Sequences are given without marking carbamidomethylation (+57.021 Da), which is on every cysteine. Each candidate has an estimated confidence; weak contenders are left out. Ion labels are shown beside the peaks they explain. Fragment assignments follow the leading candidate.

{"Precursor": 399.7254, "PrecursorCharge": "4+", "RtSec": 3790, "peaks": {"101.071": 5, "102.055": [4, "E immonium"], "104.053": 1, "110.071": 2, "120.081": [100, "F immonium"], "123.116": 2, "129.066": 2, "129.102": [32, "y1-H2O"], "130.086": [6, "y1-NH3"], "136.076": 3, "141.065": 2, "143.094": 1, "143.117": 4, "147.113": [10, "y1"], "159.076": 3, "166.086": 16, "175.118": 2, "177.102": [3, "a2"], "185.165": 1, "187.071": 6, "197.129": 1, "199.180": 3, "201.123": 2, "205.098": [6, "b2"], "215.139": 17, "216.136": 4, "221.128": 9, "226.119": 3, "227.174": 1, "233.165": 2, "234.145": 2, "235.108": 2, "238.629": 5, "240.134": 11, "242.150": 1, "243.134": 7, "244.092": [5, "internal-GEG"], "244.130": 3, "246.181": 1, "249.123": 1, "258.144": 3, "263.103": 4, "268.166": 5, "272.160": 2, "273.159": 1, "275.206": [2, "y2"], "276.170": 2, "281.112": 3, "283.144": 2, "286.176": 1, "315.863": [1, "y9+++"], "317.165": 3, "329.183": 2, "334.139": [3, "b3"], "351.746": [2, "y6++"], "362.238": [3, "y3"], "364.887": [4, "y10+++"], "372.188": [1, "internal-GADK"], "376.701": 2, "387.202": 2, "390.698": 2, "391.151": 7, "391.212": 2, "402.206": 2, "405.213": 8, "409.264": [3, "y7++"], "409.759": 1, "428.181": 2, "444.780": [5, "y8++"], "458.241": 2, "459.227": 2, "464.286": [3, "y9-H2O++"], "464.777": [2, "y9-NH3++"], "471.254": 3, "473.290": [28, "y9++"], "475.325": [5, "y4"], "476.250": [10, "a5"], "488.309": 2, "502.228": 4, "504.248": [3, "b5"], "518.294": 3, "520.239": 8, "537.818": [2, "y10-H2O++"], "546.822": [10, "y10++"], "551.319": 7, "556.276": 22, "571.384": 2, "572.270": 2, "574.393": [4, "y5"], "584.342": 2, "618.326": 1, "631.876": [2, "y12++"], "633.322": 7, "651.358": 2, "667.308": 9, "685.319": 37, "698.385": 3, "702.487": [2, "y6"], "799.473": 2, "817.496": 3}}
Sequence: FGEGIFGADKVLSKK
Reliability: very high, 99%
Other possibilities: none close
PTMs: none
Formula: C74H118N18O21
Observed mass: 1594.872 Da

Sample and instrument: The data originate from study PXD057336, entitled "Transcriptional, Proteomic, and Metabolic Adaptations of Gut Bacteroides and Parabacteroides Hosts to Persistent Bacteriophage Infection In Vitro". Proteolytic enzyme: trypsin. MS/MS on Orbitrap Exploris 480, fragmentation by HCD.